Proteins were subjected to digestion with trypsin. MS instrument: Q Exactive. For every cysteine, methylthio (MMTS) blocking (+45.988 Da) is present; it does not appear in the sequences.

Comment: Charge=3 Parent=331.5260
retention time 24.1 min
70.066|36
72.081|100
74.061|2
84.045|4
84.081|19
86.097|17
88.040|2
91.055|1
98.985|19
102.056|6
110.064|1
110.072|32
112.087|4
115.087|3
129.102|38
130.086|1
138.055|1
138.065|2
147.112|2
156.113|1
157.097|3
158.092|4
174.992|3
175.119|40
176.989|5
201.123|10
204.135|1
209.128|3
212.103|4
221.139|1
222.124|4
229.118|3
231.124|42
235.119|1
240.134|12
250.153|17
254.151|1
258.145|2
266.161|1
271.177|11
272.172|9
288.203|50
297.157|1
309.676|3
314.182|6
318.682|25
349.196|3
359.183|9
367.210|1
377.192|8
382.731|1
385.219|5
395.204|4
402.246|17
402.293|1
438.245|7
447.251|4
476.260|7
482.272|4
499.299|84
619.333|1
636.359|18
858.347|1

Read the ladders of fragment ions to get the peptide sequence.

Precursor m/z = 331.5260, charge = 3+, neutral mass = 991.556 Da.

Starting from water plus a proton (19.018), the y series reads from the C-terminus:
y1 175.119: +156.101 = R
y2 288.203: +113.084 = L/I
y3 402.246: +114.043 = N
y4 499.299: +97.053 = P
y5 636.359: +137.060 = H
Beyond the last y ion, up to the whole peptide (MH+): 356.20 = an unassigned stretch

These steps get as far as <356.20>HPNLR, leaving the gaps open. L = Leu or Ile.

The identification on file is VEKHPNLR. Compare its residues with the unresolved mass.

356.20 Da is VEK, whose residues add up to 356.206.
Whole peptide: calculated 991.556 Da, measured 991.556.

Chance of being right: 99%
Annotation:
* 70.066 = Imm-P
* 72.081 = Imm-V
* 84.045 = Imm-E-H2O
* 84.081 = Imm-K-NH3
* 86.097 = Imm-L/I
* 102.056 = Imm-E
* 110.072 = Imm-H
* 112.087 = Imm-R-NH3
* 158.092 = y(1)-NH3
* 175.119 = y(1)
* 201.123 = a(2)
* 212.103 = int. PN
* 229.118 = b(2)
* 235.119 = int. HP
* 240.134 = int. EK-H2O
* 250.153 = y(4) 2+
* 258.145 = int. EK
* 266.161 = int. KH
* 271.177 = y(2)-NH3
* 288.203 = y(2)
* 318.682 = y(5) 2+
* 377.192 = int. EKH-H2O
* 382.731 = y(6) 2+
* 385.219 = y(3)-NH3
* 395.204 = int. EKH
* 402.246 = y(3)
* 438.245 = y(7)-H2O 2+
* 447.251 = y(7) 2+
* 476.260 = b(4)-H2O
* 482.272 = y(4)-NH3
* 499.299 = y(4)
* 619.333 = y(5)-NH3
* 636.359 = y(5)